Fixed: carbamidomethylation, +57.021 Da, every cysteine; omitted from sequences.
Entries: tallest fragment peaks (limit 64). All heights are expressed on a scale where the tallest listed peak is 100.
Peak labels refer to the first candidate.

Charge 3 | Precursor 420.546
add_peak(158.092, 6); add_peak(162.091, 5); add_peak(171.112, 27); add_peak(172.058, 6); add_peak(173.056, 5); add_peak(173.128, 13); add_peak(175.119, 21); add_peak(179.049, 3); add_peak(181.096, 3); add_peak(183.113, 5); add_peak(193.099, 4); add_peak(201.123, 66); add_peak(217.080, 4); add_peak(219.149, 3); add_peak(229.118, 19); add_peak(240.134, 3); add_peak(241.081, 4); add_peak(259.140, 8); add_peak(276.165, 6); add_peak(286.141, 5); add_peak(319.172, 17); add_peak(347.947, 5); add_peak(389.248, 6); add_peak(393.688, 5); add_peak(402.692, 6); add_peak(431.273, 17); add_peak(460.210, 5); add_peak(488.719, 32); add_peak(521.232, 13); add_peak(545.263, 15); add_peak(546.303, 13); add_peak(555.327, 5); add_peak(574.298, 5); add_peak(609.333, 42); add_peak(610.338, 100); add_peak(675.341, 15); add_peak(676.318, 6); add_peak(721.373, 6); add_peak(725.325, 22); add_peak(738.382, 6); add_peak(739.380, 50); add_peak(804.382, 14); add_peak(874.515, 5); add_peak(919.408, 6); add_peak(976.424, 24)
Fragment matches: y3 +RQK at 431.27 | y4 +D at 546.30 | y5 +E at 675.34 | y6 +E at 804.38 | y6++ at 402.69 | y7 +D at 919.41 | y7++ at 460.21 | y8 +G at 976.42 | y8++ at 488.72 | y9++ +L at 545.26 | b2 +GL at 171.11 | y6-H2O++ at 393.69 | internal-LGD at 286.14
Plausible peptides:
- GLLGDEEDRQK (confidence 0.99)
Modifications: none; Calculated monoisotopic mass: 1258.6153 Da; Intensity explained: 28%; Precursor neutral mass: 1258.616 Da; Peptide ends: one end was not made by the enzyme; Residues whose order the peaks leave open: G1-L2, R9-K11

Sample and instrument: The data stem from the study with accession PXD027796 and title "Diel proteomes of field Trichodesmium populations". The sample: organism: Trichodesmium; material: colonies of mixed morphology; setting: open ocean surface, subtropical Atlantic; extract: SDS protein extract, tryptic digest. The protease here was trypsin. What were the spectra measured on? Q Exactive HF.